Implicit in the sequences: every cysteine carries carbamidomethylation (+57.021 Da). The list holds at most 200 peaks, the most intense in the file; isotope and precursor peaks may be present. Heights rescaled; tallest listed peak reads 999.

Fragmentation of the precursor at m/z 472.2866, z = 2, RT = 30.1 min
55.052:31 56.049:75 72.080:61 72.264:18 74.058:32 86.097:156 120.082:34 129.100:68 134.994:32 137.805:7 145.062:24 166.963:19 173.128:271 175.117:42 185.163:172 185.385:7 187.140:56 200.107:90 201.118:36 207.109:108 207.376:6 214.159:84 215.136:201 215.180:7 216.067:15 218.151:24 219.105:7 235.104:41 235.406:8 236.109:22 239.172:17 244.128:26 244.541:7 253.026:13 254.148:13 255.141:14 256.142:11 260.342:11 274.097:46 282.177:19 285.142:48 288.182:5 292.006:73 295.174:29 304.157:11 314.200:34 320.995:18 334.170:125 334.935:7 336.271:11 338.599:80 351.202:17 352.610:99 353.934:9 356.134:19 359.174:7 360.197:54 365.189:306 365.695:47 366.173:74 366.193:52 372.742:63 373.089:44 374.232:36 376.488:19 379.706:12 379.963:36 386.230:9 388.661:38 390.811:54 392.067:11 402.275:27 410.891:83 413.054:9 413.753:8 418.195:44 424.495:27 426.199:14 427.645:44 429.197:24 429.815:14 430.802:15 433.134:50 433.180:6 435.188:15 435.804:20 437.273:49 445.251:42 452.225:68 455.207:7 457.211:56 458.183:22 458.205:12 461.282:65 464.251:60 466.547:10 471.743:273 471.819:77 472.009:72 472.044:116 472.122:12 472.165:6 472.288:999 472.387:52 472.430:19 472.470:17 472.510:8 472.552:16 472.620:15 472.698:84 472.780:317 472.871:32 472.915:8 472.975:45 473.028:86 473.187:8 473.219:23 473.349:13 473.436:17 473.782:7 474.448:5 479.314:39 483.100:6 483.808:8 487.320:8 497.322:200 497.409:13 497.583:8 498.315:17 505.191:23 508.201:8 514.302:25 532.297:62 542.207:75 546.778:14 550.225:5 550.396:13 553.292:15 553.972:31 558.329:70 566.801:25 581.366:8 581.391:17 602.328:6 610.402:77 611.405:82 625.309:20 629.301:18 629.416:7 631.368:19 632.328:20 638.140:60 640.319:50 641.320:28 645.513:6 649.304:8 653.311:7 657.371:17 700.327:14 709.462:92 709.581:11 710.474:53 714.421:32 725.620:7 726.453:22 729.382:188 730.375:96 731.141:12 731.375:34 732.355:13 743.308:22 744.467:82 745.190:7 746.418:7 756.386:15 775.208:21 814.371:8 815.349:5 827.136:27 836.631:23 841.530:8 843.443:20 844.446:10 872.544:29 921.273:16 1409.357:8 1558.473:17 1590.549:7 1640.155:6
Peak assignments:
497.322,y4
610.402,y5
709.462,y6
872.544,y7
235.104,b2
334.170,b3
129.100,y1-H2O
207.109,a2
472.288,precursor++
72.080,immonium V
86.097,immonium L/I
Proposed peptide: AYVLPRPK
Confidence in the match: 75%
Not ruled out: none close
Precursor neutral mass: 942.559 Da

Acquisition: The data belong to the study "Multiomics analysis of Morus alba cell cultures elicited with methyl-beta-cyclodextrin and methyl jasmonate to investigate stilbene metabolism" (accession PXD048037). The sample originates from Morus alba. Conditions of this sample: material: suspension culture cells; extract: total protein, phenol extraction, tryptic digest; time: 48 h. Proteins were subjected to digestion with trypsin. Instrument used: 6550 iFunnel Q-TOF LC/MS. Fragmentation used: CID.